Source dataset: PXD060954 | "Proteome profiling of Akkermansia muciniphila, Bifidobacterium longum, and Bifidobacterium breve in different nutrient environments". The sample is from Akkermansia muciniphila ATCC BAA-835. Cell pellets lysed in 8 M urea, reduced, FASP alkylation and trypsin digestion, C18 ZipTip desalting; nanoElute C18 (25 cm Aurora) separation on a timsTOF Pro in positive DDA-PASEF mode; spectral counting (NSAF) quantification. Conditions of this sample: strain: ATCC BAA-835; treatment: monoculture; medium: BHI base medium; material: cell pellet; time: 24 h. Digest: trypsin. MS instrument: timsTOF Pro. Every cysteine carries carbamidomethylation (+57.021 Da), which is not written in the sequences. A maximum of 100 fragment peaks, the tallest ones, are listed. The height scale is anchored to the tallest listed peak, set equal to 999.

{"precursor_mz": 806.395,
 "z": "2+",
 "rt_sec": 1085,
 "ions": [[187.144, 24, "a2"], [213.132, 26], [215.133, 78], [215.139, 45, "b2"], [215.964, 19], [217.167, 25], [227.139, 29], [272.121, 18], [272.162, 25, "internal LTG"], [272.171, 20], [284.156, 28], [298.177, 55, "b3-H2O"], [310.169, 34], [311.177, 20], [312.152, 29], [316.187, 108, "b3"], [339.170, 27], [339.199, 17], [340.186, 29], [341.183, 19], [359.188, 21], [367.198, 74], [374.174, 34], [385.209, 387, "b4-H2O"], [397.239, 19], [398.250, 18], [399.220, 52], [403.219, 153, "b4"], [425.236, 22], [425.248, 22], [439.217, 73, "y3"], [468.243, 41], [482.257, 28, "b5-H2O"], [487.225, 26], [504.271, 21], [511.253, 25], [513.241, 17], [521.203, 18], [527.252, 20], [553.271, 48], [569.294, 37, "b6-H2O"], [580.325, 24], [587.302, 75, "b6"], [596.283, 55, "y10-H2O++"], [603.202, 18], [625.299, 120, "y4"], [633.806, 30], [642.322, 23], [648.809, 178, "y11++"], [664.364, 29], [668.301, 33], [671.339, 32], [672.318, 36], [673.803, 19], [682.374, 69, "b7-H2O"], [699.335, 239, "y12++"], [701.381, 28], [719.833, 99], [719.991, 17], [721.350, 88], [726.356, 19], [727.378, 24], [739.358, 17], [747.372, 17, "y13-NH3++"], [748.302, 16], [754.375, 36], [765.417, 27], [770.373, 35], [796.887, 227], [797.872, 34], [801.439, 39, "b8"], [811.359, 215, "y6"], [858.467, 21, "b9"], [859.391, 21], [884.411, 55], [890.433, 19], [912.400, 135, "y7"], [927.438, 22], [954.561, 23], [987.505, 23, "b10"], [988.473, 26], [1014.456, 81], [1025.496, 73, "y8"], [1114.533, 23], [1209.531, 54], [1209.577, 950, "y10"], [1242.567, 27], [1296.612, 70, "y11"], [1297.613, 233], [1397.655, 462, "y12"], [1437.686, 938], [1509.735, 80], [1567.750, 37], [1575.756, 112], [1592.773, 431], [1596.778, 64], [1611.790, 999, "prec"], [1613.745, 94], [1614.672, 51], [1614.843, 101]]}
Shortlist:
  TLTSPSLTGEWEYK (prob. 99%)
Theoretical neutral mass: 1610.7828 Da
Intensity explained: 52%
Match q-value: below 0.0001
From protein: DNA topoisomerase (Amuc_0898, B2UQJ6)
Species: Akkermansia muciniphila